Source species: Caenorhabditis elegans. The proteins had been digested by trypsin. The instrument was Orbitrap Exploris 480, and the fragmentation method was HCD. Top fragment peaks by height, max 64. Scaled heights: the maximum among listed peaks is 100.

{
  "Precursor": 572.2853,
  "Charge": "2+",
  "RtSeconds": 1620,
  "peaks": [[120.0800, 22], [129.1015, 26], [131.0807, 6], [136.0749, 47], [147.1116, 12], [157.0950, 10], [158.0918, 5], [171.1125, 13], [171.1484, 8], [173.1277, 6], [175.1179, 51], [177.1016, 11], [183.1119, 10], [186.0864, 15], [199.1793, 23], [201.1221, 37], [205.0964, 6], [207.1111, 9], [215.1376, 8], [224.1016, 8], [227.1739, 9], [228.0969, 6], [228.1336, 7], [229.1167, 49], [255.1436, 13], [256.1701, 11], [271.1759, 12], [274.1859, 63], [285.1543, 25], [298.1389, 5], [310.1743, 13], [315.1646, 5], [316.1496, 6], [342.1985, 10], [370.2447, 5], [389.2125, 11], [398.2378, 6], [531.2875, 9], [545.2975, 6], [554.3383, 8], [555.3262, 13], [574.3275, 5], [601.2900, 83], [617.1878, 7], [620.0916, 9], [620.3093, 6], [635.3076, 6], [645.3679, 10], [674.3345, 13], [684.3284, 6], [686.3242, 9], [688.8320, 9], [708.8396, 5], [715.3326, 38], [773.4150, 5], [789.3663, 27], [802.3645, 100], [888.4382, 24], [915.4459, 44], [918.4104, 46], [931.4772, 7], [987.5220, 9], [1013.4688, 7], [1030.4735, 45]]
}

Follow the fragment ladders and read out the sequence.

The precursor at m/z 572.2853, charge 2+, has a neutral mass of 1142.556 Da.

y ions in order from the C-terminus, measured from water plus a proton (19.018):
y1 175.1179: +156.1001 = R
y2 274.1859: +99.0680 = V
y3 389.2125: +115.0266 = D
y5 601.2900: +212.0775 = perhaps D + P (order unknown)
y6 715.3326: +114.0426 = N
y7 802.3645: +87.0319 = S
y8 915.4459: +113.0814 = L/I
y9 1030.4735: +115.0276 = D
The gap from the last y ion to the whole peptide (MH+) is 113.09, which corresponds to L/I

b ladder, read from the N-terminal end, beginning with a proton (1.007):
b2 229.1167: +228.1094 = perhaps D + L/I, or E + V, or M + P (order unknown)
b3 342.1985: +113.0818 = L/I

These steps get as far as LDLSN<212.0775>DVR, leaving the gaps open. L = Leu or Ile.

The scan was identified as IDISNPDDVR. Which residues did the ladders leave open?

The gap of 212.0775 is PD, calculated 212.080.
Peptide mass: 1142.557 Da (calculated).

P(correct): 0.99
Marked peaks:
y1-NH3 158.0918
y1 175.1179
a2 201.1221
b2 229.1167
y2 274.1859
internal DIS-H2O 298.1389
internal ISN 315.1646
internal DIS 316.1496
b3 342.1985
y3 389.2125
y5 601.2900
y6 715.3326
y7 802.3645
y8 915.4459
y9 1030.4735